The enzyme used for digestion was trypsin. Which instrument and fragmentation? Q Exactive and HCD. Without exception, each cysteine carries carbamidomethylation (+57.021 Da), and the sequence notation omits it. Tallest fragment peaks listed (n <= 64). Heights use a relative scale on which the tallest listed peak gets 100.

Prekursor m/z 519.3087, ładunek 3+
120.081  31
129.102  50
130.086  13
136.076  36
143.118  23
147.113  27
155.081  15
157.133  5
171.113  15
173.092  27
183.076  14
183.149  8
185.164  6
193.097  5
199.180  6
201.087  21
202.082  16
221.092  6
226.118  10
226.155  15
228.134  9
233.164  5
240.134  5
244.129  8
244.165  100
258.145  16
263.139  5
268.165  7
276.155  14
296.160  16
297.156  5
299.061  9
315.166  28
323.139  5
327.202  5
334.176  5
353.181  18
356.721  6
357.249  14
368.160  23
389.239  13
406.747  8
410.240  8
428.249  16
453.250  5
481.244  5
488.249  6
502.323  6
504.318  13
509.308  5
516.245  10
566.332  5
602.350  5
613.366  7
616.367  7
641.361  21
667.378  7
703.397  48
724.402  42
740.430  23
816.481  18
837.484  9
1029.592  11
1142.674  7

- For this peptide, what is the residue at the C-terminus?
  Lysine (K)

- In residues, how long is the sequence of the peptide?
  A total of 14 residues.

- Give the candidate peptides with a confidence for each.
  VADKLNVISNLLEK [0.99]

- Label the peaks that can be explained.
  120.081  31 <?>
129.102  50 <y1-H2O>
130.086  13 <y1-NH3>
136.076  36 <?>
143.118  23 <a2>
147.113  27 <y1>
155.081  15 <?>
157.133  5 <?>
171.113  15 <b2>
173.092  27 <?>
183.076  14 <?>
183.149  8 <?>
185.164  6 <?>
193.097  5 <?>
199.180  6 <?>
201.087  21 <?>
202.082  16 <?>
221.092  6 <?>
226.118  10 <?>
226.155  15 <?>
228.134  9 <?>
233.164  5 <?>
240.134  5 <?>
244.129  8 <?>
244.165  100 <?>
258.145  16 <a3>
263.139  5 <?>
268.165  7 <?>
276.155  14 <y2>
296.160  16 <?>
297.156  5 <?>
299.061  9 <?>
315.166  28 <ADK internal>
323.139  5 <?>
327.202  5 <LNV internal>
334.176  5 <?>
353.181  18 <?>
356.721  6 <?>
357.249  14 <?>
368.160  23 <?>
389.239  13 <y3>
406.747  8 <?>
410.240  8 <?>
428.249  16 <ADKL internal>
453.250  5 <?>
481.244  5 <?>
488.249  6 <?>
502.323  6 <y4>
504.318  13 <?>
509.308  5 <b5-H2O>
516.245  10 <?>
566.332  5 <?>
602.350  5 <?>
613.366  7 <a6>
616.367  7 <y5>
641.361  21 <b6>
667.378  7 <?>
703.397  48 <y6>
724.402  42 <?>
740.430  23 <b7>
816.481  18 <y7>
837.484  9 <?>
1029.592  11 <y9>
1142.674  7 <y10>

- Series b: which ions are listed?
  b2, b6 and b7.